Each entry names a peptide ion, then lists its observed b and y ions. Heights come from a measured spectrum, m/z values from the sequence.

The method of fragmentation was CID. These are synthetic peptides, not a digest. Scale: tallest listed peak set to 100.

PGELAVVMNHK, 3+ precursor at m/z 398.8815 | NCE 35
147.113	4% "y1"
155.081	5% "b2"
265.131	15% "y4++"
284.172	22% "y2"
314.665	57% "y5++"
364.200	25% "y6++"
456.260	7% "y8++"
468.245	76% "b5"
520.781	8% "y9++"
524.766	8% "b10++"
529.255	100% "y4"
549.292	54% "y10++"
567.314	81% "b6"
628.324	67% "y5"
666.382	14% "b7"
727.392	7% "y6"
798.429	2% "y7"

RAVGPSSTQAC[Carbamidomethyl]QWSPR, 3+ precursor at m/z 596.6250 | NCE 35
175.119	2% "y1"
272.172	36% "y2"
273.145	6% "y4++"
284.664	1% "b6++"
327.214	3% "b3"
328.180	3% "b7++"
337.174	1% "y5++"
359.204	54% "y3"
378.704	1% "b8++"
384.235	1% "b4"
417.190	9% "y6++"
442.733	12% "b9++"
452.708	8% "y7++"
478.251	33% "b10++"
481.288	1% "b5"
516.738	8% "y8++"
545.283	17% "y4"
558.267	17% "b11++"
567.261	8% "y9++"
568.320	20% "b6"
610.777	1% "y10++"
622.296	27% "b12++"
655.352	3% "b7"
673.342	10% "y5"
702.820	3% "y12++"
715.336	100% "b13++"
731.331	5% "y13++"
756.400	7% "b8"
758.852	97% "b14++"
780.865	1% "y14++"
807.378	5% "b15++"
816.383	3% "y15++"
833.372	20% "y6"
884.458	5% "b9"
904.409	14% "y7"
955.496	4% "b10"
1032.468	3% "y8"
1115.526	1% "b11"

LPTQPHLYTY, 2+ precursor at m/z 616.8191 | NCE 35
182.081	8% "y1"
211.144	8% "b2"
283.129	62% "y2"
312.192	5% "b3"
337.685	7% "b6++"
348.671	3% "y5++"
394.227	16% "b7++"
397.198	2% "y6++"
440.250	30% "b4"
446.192	25% "y3"
461.227	27% "y7++"
475.758	55% "b8++"
511.751	19% "y8++"
526.282	95% "b9++"
537.303	4% "b5"
559.276	12% "y4"
560.277	100% "y9++"
674.362	39% "b6"
696.335	3% "y5"
787.446	67% "b7"
793.388	75% "y6"
921.446	11% "y7"
950.509	93% "b8"
1022.494	27% "y8"
1051.557	21% "b9"
1119.547	9% "y9"

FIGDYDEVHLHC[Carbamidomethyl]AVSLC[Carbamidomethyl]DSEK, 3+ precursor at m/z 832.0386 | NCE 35
261.160	4% "b2"
363.187	3% "y3"
433.208	2% "b4"
538.738	1% "b9++"
584.752	1% "y10++"
596.271	2% "b5"
638.245	2% "y5"
653.282	4% "y11++"
663.809	2% "b11++"
709.824	4% "y12++"
711.298	3% "b6"
743.825	4% "b12++"
751.329	3% "y6"
778.353	18% "y13++"
779.343	7% "b13++"
838.361	4% "y7"
840.341	2% "b7"
872.393	2% "b15++"
892.409	7% "y15++"
928.935	4% "b16++"
937.430	5% "y8"
939.409	2% "b8"
949.922	15% "y16++"
1008.467	3% "y9"
1031.454	25% "y17++"
1066.464	4% "b18++"
1076.468	2% "b9"
1088.967	11% "y18++"
1109.980	2% "b19++"
1117.478	100% "y19++"
1168.497	4% "y10"
1174.020	2% "y20++"
1174.502	3% "b20++"
1189.552	2% "b10"
1305.556	3% "y11"